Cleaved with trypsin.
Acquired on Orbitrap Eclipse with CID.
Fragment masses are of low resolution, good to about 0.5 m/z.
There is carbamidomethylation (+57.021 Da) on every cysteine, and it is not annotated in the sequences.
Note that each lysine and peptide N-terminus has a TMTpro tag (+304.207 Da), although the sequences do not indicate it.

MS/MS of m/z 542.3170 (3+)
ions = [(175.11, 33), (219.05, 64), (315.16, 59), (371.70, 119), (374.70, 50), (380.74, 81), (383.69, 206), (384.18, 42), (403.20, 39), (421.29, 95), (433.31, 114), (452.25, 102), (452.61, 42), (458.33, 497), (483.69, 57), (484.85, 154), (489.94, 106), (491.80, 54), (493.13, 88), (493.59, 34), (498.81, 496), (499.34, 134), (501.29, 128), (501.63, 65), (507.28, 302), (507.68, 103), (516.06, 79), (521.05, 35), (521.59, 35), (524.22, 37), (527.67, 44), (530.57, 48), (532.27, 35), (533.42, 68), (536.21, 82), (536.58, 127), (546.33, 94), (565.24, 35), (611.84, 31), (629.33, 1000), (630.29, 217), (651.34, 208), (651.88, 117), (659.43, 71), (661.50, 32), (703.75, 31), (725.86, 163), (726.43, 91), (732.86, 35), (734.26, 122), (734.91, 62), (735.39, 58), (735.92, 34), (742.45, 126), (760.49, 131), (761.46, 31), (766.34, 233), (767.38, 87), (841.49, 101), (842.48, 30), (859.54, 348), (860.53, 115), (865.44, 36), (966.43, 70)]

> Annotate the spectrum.
y1 +R	175.11
y3 +VE	403.20
y4 +E	532.27
y5 +P	629.33
y5²⁺	315.16
y6 +H	766.34
y6²⁺	383.69
y7 +V	865.44
y8 +T	966.43
y8²⁺	483.69
b1 +Q	433.31
b2 +L	546.33
b3 +L	659.43
b4 +T	760.49
b4²⁺	380.74
b5 +V	859.54
b6²⁺ +H	498.81
b8²⁺ +PE	611.84
b9²⁺ +V	661.50
b10²⁺ +E	725.86
y6-H2O²⁺	374.70
b4-H2O	742.45
b5-H2O²⁺	421.29
b6-H2O²⁺	489.94
p-H2O³⁺	536.58
y5 isotope	630.29
b4 isotope	761.46
y6 isotope	767.38
b5 isotope	860.53

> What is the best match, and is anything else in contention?
QLLTVHPEVER
Certainty: 0.99